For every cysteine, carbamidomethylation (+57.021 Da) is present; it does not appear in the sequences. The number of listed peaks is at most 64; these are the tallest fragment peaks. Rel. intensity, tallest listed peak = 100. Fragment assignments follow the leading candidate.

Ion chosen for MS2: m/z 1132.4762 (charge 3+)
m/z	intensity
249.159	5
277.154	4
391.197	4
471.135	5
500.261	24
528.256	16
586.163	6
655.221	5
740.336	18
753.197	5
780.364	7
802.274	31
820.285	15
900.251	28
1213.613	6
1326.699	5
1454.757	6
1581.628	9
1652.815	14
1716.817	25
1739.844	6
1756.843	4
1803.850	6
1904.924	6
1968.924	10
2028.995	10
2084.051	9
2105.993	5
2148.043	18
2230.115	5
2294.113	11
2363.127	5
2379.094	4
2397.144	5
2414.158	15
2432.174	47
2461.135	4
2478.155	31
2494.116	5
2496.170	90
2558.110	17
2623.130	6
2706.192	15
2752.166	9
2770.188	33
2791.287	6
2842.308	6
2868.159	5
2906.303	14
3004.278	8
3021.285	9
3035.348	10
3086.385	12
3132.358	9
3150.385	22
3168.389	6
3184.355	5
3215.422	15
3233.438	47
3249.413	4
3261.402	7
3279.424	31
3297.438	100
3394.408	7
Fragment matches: y7 900.251, y24 2868.159, b2 +LY 277.154, b3 +N 391.197, b4 +H 528.256, b6 +PD 740.336, b10 1213.613, b11 +L 1326.699, b12 +Q 1454.757, b14 +M[Oxidation]D 1716.817, b15 +S 1803.850, b17 +PK 2028.995, b19 +HQ 2294.113, b21 +SD 2496.170, b25 3004.278, y7-H3PO4 802.274, y14-H3PO4 1581.628, y22-H3PO4 2558.110, y24-H3PO4 2770.188, y26-H3PO4 3021.285, y27-H3PO4 3184.355, b14-CH4SO 1652.815, b15-CH4SO 1739.844, b18-H2O 2148.043, b19-CH4SO 2230.115, b20-H2O 2363.127, b21-CH4SO 2432.174, b21-H2O 2478.155, b24-H3PO4 2791.287, b25-H3PO4 2906.303, b26-H3PO4 3035.348, b27-H3PO4 3150.385, a2 249.159, a4 500.261, internal PS[Phospho]EDED 753.197
Candidates:
#1 LYNHPDVRAFLQM[Oxidation]DSPKHQSDPS[Phospho]EDEDE, 75%
#2 LYNHPDVRAFLQM[Oxidation]DSPKHQS[Phospho]DPSEDEDE, 25%
Source protein: Serine/threonine-protein kinase Sgk3 (SGK3, Q96BR1) | Position in protein: 107-134 | Organism: Homo sapiens | Precursor neutral mass: 3394.407 Da

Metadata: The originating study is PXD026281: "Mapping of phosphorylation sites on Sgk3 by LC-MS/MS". Organism(s): Homo sapiens. Experimental condition: strain: HEK 293T cells (expression host); material: purified recombinant Sgk3 protein; extract: GluC digest. Proteins were subjected to digestion with Glu-C. Instrument = Q Exactive. The peak lists were processed by MaxQuant, which moves fragments of known charge to their 1+ m/z.